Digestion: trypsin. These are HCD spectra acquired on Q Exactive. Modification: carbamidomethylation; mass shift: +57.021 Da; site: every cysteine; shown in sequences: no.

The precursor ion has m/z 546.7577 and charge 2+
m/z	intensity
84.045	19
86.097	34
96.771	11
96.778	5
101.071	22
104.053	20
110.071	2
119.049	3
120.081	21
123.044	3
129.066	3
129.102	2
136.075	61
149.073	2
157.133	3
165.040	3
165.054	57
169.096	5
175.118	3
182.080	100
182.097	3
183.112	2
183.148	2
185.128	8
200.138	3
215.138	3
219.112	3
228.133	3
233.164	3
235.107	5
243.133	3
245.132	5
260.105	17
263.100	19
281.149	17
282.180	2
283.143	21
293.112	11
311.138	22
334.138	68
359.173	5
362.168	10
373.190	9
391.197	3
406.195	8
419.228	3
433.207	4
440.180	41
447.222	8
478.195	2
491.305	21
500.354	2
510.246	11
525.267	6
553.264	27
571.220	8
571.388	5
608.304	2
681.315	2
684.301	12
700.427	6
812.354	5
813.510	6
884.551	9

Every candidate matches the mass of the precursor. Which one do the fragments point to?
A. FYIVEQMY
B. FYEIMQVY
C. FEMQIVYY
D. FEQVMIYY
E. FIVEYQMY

Best fit: B
Totals of matched b and y ions: 2 for A, 7 for B, 1 for C, 1 for D and 1 for E.

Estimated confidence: 99%
Peak assignments: 84.045 is imm(E-H2O), 86.097 is imm(L/I), 101.071 is imm(Q), 104.053 is imm(M), 120.081 is imm(F), 136.075 is imm(Y), 182.080 is y1, 200.138 is internal-QV-CO, 215.138 is internal-EI-CO, 228.133 is internal-QV, 243.133 is internal-EI, 245.132 is internal-IM, 260.105 is internal-MQ, 281.149 is y2, 283.143 is a2, 293.112 is internal-YE, 311.138 is b2, 359.173 is internal-MQV, 373.190 is internal-IMQ, 391.197 is y3-H2O, 406.195 is internal-YEI, 440.180 is b3, 525.267 is a4, 553.264 is b4, 684.301 is b5, 812.354 is b6